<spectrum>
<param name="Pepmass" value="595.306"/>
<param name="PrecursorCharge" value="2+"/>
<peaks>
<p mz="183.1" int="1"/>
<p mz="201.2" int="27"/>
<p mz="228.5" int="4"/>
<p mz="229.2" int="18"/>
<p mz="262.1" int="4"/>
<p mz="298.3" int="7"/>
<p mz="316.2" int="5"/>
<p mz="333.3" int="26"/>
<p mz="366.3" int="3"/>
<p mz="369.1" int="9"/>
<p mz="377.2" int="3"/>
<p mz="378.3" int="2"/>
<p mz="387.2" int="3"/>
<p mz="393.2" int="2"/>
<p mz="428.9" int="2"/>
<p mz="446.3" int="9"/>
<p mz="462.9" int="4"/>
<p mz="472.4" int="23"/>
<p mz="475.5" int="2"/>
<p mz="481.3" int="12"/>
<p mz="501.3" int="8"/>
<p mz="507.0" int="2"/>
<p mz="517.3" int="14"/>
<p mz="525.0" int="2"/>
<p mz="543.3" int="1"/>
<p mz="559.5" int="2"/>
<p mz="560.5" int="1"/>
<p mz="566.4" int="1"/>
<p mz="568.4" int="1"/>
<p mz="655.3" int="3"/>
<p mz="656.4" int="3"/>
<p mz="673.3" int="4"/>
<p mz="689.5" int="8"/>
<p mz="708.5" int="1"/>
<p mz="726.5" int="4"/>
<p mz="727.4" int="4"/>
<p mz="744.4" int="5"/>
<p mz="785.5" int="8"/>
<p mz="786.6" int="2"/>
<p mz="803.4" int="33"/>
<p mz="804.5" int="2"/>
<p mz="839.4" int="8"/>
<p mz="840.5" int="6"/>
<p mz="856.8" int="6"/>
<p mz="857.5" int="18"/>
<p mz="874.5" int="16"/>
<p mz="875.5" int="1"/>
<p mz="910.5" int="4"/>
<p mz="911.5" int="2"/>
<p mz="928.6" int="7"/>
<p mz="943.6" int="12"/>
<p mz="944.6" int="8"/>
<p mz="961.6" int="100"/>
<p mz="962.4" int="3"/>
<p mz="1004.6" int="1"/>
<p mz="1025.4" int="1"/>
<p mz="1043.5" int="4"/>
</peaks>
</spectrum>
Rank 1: DISANTAAIADK - 99%
Formula: C49H84N14O20; Calculated monoisotopic mass: 1188.5986 Da; Explained intensity: 87%; Protein: Methyl-accepting chemotaxis protein TlpC (tlpC, P39209); Protein positions: 325-336; Organism: Bacillus subtilis; Neutral mass: 1188.597 Da
Peak labels:
- y2, 262.1
- y3, 333.3
- y4, 446.3
- y5, 517.3
- y7, 689.5
- y8, 803.4
- y9, 874.5
- y10, 961.6
- y10++, 481.3
- b2, 229.2
- b4, 387.2
- b5, 501.3
- b7, 673.3
- b8, 744.4
- b9, 857.5
- b10, 928.6
- b11, 1043.5
- y8-H2O, 785.5
- y10-H2O, 943.6
- y10-H2O++, 472.4
- b3-H2O, 298.3
- b4-H2O, 369.1
- b7-H2O, 655.3
- b8-H2O, 726.5
- b9-H2O, 839.4
- b10-H2O, 910.5
- a2, 201.2
- y8-H2O isotope, 786.6
- y8 isotope, 804.5
- y9 isotope, 875.5
- y10-H2O isotope, 944.6
- y10 isotope, 962.4

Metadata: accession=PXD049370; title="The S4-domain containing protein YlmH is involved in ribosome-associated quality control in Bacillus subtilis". The sample was obtained from Bacillus subtilis subsp. subtilis str. 168. The peptides come from proteins digested with trypsin. MS/MS acquired on Q Exactive Plus. MS2 resolution: low (0.5 m/z tolerance).